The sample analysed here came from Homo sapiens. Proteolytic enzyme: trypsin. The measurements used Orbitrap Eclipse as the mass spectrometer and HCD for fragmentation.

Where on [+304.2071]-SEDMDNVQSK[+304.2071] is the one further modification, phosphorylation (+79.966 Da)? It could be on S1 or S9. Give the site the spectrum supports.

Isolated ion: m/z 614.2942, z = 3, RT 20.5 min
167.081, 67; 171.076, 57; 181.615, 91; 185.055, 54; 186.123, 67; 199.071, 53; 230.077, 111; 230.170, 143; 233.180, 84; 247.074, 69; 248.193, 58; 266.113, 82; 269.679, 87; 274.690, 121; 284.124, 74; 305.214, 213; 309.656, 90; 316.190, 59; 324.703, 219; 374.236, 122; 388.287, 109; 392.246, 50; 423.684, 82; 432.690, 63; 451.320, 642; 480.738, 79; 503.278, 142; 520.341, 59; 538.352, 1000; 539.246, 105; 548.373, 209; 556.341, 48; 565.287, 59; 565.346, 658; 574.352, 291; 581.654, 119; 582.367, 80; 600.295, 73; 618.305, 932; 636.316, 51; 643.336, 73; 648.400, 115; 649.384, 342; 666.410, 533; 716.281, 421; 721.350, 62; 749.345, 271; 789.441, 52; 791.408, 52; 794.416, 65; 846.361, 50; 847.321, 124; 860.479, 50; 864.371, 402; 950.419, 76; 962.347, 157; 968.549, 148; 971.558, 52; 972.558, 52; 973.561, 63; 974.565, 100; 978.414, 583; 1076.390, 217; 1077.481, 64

y2 at 538.352, y3 at 666.410 and b3 at 716.281 will fit S1 but will not fit S9. The modification is placed on S1, which gives [+304.2071]-S[+79.9663]EDMDNVQSK[+304.2071].

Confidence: 0.99
Ions assigned:
230.077: int(DN)
247.074: int(DM)
269.679: y2^2
305.214: tag ion
324.703: y3-H2O^2
374.236: y4-H2O^2
451.320: y1
503.278: b2-H3PO4
520.341: y2-H2O
538.352: y2
618.305: b3-H3PO4
648.400: y3-H2O
649.384: y3-NH3
666.410: y3
716.281: b3
749.345: b4-H3PO4
847.321: b4
864.371: b5-H3PO4
962.347: b5
978.414: b6-H3PO4
1076.390: b6
1077.481: b7-H3PO4